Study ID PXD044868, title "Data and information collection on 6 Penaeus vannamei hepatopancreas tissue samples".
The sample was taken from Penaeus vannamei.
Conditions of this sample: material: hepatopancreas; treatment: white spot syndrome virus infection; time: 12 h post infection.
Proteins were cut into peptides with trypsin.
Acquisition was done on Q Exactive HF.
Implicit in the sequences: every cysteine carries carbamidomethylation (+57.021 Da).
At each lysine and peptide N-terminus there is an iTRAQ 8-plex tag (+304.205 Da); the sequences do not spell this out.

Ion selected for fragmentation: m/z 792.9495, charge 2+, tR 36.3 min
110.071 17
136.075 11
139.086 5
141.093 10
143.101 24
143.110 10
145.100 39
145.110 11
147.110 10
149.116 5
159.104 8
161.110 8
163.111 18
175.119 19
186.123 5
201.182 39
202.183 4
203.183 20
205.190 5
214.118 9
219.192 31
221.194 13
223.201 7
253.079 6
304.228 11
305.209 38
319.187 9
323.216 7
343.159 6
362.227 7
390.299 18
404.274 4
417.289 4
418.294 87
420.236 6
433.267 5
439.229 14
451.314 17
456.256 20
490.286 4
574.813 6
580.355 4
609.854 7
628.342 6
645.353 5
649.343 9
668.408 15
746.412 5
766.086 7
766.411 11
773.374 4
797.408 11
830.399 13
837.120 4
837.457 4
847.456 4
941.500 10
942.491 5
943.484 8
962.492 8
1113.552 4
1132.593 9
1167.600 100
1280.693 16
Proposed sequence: IPETGDVLPPSR
Assignment confidence: 0.90
Mods: only the fixed ones
Calculated monoisotopic mass: 1583.8826 Da
Bonds covered: 5 of 11
Protein match: VWFA domain-containing protein (C7M84_015310, A0A423SR26)
Location: 758-769
Protein's organism: Penaeus vannamei
Matched peaks:
mz,ion
175.12,y1
390.30,a1
418.29,b1
439.23,y4-NH3
456.26,y4
668.41,y6
766.41,y7-NH3
941.50,y9
1167.60,y11